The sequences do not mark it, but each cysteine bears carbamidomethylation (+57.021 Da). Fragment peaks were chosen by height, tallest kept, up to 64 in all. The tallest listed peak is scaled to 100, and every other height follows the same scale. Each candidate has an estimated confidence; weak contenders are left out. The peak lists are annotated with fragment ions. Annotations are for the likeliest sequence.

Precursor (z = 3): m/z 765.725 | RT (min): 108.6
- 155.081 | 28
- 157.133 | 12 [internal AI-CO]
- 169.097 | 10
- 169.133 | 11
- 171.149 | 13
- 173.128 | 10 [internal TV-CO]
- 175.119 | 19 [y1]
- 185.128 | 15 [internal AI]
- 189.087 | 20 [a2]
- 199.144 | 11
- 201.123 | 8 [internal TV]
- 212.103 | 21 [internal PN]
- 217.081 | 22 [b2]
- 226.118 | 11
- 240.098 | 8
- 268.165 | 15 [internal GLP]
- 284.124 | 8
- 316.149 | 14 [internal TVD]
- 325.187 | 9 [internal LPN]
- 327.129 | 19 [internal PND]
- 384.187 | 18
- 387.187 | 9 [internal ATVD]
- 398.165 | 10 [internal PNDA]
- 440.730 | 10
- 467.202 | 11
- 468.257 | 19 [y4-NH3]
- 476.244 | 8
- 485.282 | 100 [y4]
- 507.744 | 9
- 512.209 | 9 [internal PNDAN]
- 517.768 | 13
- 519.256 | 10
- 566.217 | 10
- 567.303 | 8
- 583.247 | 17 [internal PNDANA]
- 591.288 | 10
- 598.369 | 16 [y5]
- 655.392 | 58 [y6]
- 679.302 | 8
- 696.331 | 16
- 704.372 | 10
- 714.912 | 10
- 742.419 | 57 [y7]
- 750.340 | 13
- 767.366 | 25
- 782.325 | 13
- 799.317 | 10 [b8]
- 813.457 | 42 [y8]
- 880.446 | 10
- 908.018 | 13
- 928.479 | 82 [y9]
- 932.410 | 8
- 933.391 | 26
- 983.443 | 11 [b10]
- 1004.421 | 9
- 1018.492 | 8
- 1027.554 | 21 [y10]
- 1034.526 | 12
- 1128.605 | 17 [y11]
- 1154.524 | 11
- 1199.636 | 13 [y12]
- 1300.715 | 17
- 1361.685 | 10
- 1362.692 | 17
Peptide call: SEPNDANAIALATVDASGLPNVR
Conf.: 0.99
Mods: none
Formula: C96H159N29O36
Share of listed intensity explained: 60%
Bonds covered: 13 of 22
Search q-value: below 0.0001
Protein: Pyridoxine/pyridoxamine 5'-phosphate oxidase (pdxH, Q5LRI7)
Position in protein: 27-49
Residues the ladder does not order: S1-E2, P3-A8, I9-A10, P20-V22

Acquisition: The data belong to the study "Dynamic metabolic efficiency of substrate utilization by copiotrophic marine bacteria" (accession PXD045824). The study covers Alteromonas macleodii and Ruegeria pomeroyi DSS-3. Recorded for this sample: strain: DSS-3; material: cells; medium: acetate. Peptides were generated by digestion with trypsin. MS instrument: Orbitrap Fusion.